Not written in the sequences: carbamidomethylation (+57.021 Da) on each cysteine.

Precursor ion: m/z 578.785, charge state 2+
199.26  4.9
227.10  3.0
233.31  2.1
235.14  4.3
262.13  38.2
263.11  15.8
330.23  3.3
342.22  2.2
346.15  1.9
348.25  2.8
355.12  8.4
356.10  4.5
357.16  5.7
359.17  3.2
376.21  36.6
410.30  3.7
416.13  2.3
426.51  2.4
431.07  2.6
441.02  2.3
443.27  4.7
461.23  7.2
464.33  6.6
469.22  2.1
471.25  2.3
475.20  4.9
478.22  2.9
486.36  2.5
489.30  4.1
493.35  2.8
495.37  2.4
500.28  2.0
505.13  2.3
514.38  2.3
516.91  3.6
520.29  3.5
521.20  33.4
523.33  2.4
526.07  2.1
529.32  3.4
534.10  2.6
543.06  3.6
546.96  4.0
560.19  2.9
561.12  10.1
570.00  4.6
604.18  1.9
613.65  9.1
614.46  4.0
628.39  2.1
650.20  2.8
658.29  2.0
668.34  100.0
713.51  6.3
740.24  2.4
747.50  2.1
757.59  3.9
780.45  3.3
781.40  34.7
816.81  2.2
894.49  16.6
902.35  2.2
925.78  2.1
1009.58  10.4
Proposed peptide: DFIYEQVSR (98%)
Modifications: none; Calculated monoisotopic mass: 1155.5560 Da; Explained intensity: 60%; Bonds covered: 4 of 8; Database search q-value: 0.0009; Order not shown by the fragments: D1-F2, Y4-E5, Q6-V7, S8-R9
Peak labels:
235.14: a_2
262.13: y_2
263.11: b_2
348.25: a_3
376.21: b_3
471.25: y_4-H2O
489.30: y_4
521.20: y_8++ or b_4-H2O
650.20: b_5-H2O
668.34: b_5
781.40: y_6
894.49: y_7

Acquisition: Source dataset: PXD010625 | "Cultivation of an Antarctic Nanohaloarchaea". Sample conditions: run type: fraction series; organism: Candidatus Nanohaloarchaeum antarcticus with Halorubrum lacusprofundi (enrichment co-culture); material: cells (whole cell protein extract); extract: SDS-PAGE gel slice, in-gel trypsin digest; fraction: gel slice 95-175 kDa. The digestion used trypsin. The measurements were made on Orbitrap Fusion Lumos. Fragment masses are of low resolution, good to about 0.5 m/z.